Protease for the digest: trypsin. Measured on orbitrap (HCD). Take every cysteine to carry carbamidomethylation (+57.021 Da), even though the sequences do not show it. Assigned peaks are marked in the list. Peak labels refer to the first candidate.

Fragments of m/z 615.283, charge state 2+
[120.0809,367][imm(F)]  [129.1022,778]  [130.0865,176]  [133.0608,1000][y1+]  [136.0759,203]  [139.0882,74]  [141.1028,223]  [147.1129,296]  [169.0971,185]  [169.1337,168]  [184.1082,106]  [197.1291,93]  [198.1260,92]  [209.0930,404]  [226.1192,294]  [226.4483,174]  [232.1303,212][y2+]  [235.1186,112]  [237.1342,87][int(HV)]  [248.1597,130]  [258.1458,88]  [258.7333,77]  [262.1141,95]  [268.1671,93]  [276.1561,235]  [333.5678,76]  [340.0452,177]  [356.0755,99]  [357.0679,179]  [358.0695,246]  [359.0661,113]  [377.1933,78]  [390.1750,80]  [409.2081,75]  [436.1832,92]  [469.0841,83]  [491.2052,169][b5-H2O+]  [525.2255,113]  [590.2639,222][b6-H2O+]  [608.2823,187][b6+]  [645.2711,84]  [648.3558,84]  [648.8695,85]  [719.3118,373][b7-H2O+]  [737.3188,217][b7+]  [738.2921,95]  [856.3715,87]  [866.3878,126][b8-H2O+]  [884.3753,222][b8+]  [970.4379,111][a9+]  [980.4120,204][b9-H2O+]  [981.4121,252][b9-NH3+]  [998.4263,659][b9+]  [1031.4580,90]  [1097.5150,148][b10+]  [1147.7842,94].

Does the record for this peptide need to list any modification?
No, none to report.

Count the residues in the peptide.
A total of 11 residues.

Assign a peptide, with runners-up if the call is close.
1. EAGNHVEFNVN (99%)

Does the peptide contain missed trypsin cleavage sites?
Count: 0.

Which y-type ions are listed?
y1 and y2.

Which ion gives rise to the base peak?
The ion at m/z 133.0608 is y1+, corresponding to the last residue (N), charge 1+.